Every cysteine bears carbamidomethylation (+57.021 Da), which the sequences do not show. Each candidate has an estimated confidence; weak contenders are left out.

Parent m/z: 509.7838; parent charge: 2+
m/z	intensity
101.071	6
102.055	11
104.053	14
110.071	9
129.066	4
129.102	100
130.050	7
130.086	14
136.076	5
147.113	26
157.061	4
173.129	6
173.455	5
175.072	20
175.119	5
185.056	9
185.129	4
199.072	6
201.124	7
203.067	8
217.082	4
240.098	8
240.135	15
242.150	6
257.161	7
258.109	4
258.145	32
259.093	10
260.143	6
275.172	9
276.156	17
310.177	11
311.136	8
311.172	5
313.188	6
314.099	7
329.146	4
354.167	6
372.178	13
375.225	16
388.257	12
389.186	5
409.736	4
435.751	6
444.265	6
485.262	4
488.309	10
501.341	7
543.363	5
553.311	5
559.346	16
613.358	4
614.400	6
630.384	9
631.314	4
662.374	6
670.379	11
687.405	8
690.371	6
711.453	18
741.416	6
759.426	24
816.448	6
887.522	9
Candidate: MKEEILQK 99%
PTMs: none; Theoretical neutral mass: 1017.5529 Da; Explained intensity: 52%; Protein match: Tetratricopeptide repeat protein (HMPREF0397_0106, D5RA71); Precursor neutral mass: 1017.553 Da; Stretches of unproven order: none
Fragment matches: 101.071 imm(Q), 102.055 imm(E), 104.053 imm(M), 129.102 y1-H2O, 130.086 y1-NH3, 147.113 y1, 257.161 y2-H2O, 258.145 y2-NH3, 260.143 b2, 275.172 y2, 354.167 int EEI-H2O, 372.178 int EEI, 388.257 y3, 389.186 b3, 435.751 y7-NH3++, 444.265 y7++, 485.262 int EEIL, 501.341 y4, 613.358 y5-NH3, 630.384 y5, 631.314 b5, 741.416 y6-H2O, 759.426 y6, 887.522 y7
Likely interfering peptide: DSEQALVEK/2 at m/z 509.76, with 203.067 b2, 276.156 y2, 375.225 y3, 488.309 y4, 559.346 y5, 687.405 y6, 816.448 y7

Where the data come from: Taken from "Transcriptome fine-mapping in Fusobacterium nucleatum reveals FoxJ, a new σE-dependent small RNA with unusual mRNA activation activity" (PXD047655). Organism: Fusobacterium nucleatum subsp. nucleatum ATCC 23726. Peptides were generated by digestion with trypsin. The instrument was Orbitrap Fusion, and the fragmentation method was HCD.